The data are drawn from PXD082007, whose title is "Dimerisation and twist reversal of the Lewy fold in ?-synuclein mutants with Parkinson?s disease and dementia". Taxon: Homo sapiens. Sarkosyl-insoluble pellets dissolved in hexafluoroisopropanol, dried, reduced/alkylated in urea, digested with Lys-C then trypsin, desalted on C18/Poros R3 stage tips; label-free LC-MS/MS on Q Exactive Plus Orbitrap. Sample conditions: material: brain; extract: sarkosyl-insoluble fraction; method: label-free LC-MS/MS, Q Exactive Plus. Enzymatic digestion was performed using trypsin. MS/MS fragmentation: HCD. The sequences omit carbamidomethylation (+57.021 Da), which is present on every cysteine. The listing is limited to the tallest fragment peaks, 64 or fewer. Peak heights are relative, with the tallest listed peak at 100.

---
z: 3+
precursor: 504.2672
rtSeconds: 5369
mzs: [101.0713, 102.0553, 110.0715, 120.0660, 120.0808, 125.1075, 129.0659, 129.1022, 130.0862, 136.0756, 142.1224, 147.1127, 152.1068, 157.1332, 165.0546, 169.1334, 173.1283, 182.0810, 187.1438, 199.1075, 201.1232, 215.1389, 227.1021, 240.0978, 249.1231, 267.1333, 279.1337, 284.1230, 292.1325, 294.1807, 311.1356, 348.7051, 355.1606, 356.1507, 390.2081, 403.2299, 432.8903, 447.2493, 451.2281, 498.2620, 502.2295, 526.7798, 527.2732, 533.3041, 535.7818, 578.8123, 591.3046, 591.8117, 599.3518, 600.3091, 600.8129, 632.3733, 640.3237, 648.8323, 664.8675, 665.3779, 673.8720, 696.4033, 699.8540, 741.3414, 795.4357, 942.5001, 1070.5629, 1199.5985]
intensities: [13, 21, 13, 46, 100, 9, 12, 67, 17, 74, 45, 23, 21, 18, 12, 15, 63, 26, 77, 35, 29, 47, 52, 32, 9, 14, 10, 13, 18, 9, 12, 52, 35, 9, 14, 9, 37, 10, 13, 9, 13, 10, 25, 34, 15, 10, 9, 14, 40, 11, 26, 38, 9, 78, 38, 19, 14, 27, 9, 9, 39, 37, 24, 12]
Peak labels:
- 120.08: imm. F
- 648.83: y10 2+
- 187.14: a2
- 136.08: imm. Y
- 129.10: y1-H2O
- 173.13: int VT-CO
- 227.10: int PE
- 215.14: b2
- 795.44: y6
- 632.37: y5
- 942.50: y7
- 432.89: y10 3+
- 199.11: int TP
- 355.16: int PEQ
- 533.30: y4
- 201.12: int VT
- 527.27: y8-NH3 2+
- 1070.56: y8
- 147.11: y1
- 102.06: imm. E
- 130.09: y1-NH3
- 535.78: y8 2+
- 502.23: int PEQF
- 101.07: imm. Q
- 1199.60: y9
- 600.31: y9 2+
- 526.78: y8-H2O 2+
- 640.32: y10-NH3 2+
- 294.18: b3-H2O
- 591.30: y9-H2O 2+
- 498.26: parent-H2O 3+
Putative IDs:
1. LTPEQFYVTREK (99%)
Mods: none; Calculated mass: 1509.7827 Da; Protein match: Methionine-R-sulfoxide reductase B2, mitochondrial (MSRB2, Q9Y3D2); Residues: 58-69; Species: Homo sapiens; Order not fixed by the main ion series: L1-T2, T9-E11